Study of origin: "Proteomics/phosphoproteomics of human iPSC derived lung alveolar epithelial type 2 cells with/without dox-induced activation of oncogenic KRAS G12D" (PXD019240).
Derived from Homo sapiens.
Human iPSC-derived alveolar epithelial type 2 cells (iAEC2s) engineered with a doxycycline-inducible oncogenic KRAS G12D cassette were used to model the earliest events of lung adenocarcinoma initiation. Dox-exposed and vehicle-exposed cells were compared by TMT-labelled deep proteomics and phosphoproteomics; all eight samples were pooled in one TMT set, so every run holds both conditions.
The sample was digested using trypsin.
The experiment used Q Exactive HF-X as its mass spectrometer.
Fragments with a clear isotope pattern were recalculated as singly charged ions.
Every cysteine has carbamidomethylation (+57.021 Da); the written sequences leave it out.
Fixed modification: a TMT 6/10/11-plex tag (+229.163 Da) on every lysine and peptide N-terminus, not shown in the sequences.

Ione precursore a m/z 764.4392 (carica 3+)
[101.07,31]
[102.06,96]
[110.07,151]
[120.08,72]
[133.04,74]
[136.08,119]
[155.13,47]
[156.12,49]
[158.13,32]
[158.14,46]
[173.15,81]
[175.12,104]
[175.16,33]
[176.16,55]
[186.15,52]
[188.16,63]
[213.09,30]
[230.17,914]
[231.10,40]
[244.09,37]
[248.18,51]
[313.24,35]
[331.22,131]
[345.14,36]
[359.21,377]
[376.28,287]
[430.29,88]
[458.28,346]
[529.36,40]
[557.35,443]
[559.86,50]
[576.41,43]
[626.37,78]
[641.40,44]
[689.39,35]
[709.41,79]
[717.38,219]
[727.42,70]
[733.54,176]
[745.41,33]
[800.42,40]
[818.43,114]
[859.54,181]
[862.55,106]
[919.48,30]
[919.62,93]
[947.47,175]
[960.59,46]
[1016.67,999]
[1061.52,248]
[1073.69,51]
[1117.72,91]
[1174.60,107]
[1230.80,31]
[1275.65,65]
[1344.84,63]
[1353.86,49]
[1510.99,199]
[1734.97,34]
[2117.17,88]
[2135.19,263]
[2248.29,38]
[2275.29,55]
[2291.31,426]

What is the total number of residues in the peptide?
A total of 13 residues.

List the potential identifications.
EVVCTENLTPWKK
Estimated confidence: 0.99

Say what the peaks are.
E immonium 102.06, C(cam) immonium 133.04, internal TE-H2O 213.09, cleaved tag 230.17, internal TE 231.10, internal EN 244.09, a1 331.22, internal TEN 345.14, b1 359.21, y1 376.28, a2 430.29, b2 458.28, a3 529.36, b3 557.35, internal PWK 641.40, a4 689.39, b4 717.38, y2 733.54, b5-H2O 800.42, b5 818.43, a6 919.48, y3 919.62, b6 947.47, y4 1016.67, b7 1061.52, y5 1117.72, b8 1174.60, y6 1230.80, b9 1275.65, y7 1344.84, y10 1734.97, precursor 2291.31

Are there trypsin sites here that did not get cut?
1 in total, after K12.

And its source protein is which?
GPI-anchor transamidase component PIGT (PIGT, Q969N2), residues 179 to 191.

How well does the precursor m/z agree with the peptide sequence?
Taking 764.4394 as the calculated m/z, the error equals -0.3 ppm.

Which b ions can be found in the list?
b1, b2, b3, b4, b5, b6, b7, b8 and b9.